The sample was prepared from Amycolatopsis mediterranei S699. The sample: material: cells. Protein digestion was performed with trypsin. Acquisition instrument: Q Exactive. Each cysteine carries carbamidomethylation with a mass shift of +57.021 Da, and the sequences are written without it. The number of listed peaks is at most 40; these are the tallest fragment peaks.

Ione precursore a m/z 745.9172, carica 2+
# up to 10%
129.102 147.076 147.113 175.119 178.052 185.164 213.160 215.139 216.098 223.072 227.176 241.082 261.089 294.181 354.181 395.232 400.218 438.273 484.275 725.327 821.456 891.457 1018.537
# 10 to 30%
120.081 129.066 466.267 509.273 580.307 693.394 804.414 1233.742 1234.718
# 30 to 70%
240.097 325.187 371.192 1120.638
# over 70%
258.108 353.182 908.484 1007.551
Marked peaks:
  147.11 y1 +K
  294.18 y2 +F
  395.23 y3 +T
  509.27 y4 +N
  580.31 y5 +A
  693.39 y6 +L
  821.46 y7 +Q
  908.48 y8 +S
  1007.55 y9 +V
  1120.64 y10 +L
  258.11 b2 +EQ
  371.19 b3 +L
  484.28 b4 +L
  129.10 y1-H2O
  891.46 y8-NH3
  240.10 b2-H2O
  241.08 b2-NH3
  353.18 b3-H2O
  466.27 b4-H2O
  185.16 LV-CO internal
  213.16 LV internal
  216.10 SQ internal
  227.18 LL internal
  400.22 SQLA internal
  120.08 immonium F
Possible identities:
1. EQLLVSQLANTFK	very high
Chemical formula: C67H111N17O21; Explained intensity: 80%; From protein: Alanine--tRNA ligase (alaS, A0A9R0NV71); Species: Amycolatopsis mediterranei; Order not fixed by the main ion series: E1-Q2